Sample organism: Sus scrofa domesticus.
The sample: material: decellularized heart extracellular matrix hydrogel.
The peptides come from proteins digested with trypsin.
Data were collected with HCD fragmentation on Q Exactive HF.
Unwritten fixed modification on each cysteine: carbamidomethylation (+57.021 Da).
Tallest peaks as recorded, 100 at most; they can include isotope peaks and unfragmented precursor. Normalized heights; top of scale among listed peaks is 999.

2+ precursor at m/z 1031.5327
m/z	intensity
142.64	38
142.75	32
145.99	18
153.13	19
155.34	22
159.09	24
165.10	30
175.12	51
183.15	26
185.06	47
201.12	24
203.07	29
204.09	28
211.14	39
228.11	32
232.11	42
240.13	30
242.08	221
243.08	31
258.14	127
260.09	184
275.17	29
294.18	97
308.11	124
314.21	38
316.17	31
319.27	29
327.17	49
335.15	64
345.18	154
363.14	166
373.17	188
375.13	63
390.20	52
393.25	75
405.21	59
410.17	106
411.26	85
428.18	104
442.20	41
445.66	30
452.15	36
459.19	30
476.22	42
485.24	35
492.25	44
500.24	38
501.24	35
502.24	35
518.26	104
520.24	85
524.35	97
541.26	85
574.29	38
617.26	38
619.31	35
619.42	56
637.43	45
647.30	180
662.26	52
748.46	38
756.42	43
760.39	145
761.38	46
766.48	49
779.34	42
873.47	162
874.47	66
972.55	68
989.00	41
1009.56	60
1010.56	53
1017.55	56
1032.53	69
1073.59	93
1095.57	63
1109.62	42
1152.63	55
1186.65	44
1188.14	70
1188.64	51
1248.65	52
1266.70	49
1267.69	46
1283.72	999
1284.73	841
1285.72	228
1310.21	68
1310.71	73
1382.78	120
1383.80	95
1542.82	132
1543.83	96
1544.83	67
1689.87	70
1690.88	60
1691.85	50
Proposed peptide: DSGLFCVPLTVLLEQDQK (almost certain)
Modified residues: only the fixed ones; Chemical formula: C91H148N22O30S; Calculated monoisotopic mass: 2061.0452 Da; Precursor mass error: +2.7 ppm; Matched intensity: 64%; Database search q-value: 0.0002; Protein: Rho GTPase-activating protein 18 (ARHGAP18, A0A0B8S0B9); Residues: 319-336; Taxon: Sus scrofa; Observed mass: 2061.051 Da
Fragment assignments: internal-PL-CO = 183.15; b2-H2O = 185.06; internal-TV = 201.12; b2 = 203.07; internal-PL = 211.14; b3-H2O = 242.08; b3-H2O M+1 = 243.08; y2-NH3 = 258.14; b3 = 260.09; y2 = 275.17; internal-FC = 308.11; internal-LTV = 314.21; a4 = 345.18; b4 = 373.17; y3 = 390.20; internal-SGLF = 405.21; internal-VPLT = 411.26; a5 = 492.25; b5-H2O = 502.24; y4 = 518.26; b5 = 520.24; internal-PLTVL = 524.35; internal-PLTVLL = 637.43; y5 = 647.30; b6-H2O = 662.26; y6 = 760.39; b7 = 779.34; y7 = 873.47; y7 M+1 = 874.47; y8 = 972.55; y9 = 1073.59; y11-NH3 = 1266.70; y11 = 1283.72; y11 M+1 = 1284.73; y11 M+2 = 1285.72; y12 = 1382.78; y13 = 1542.82; y13 M+1 = 1543.83; y13 M+2 = 1544.83